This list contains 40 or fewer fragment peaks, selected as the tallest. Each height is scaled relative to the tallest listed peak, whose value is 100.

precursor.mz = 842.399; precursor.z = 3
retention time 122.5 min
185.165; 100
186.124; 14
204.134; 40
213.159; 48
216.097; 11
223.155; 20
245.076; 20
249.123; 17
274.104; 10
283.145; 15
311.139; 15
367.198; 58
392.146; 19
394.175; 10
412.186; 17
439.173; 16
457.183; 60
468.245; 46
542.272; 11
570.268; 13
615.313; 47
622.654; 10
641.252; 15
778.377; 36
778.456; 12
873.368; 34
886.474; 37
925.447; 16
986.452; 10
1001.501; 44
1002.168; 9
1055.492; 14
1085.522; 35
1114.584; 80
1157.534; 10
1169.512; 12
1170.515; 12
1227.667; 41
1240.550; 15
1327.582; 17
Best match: VLTNQGDKNDLSADEFYFTYGK
How sure: 99%
Mods: none
Formula: C113H165N27O39
Calculated monoisotopic mass: 2524.1758 Da
Backbone bonds with an ion: 11 of 21
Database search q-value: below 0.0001
Source protein: Polysulfide reductase, subunit A, putative (CT0496, Q8KF36)
Protein positions: 782-803
Measured neutral mass: 2524.175 Da
Peak annotations:
m/z 185.165: a2
m/z 186.124: y2-H2O
m/z 204.134: y2
m/z 213.159: b2
m/z 216.097: internal TN
m/z 245.076: internal DE
m/z 249.123: internal FT
m/z 274.104: internal SAD
m/z 283.145: internal FY-CO
m/z 311.139: internal FY
m/z 367.198: y3
m/z 392.146: internal DEF
m/z 394.175: internal YFT-H2O
m/z 412.186: internal YFT
m/z 468.245: y4
m/z 615.313: y5
m/z 778.377: y6
m/z 925.447: y7
m/z 1085.522: b10
m/z 1169.512: y9
m/z 1170.515: y9 13C
m/z 1240.550: y10
m/z 1327.582: y11

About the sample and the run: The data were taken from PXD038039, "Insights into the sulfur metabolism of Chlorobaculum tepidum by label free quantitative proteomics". In terms of species, the sample is from Chlorobaculum tepidum TLS. Experimental condition: material: whole cell lysate; time: 20 hours post incubation. Digestion of the proteins employed trypsin. How were the ions fragmented? By HCD.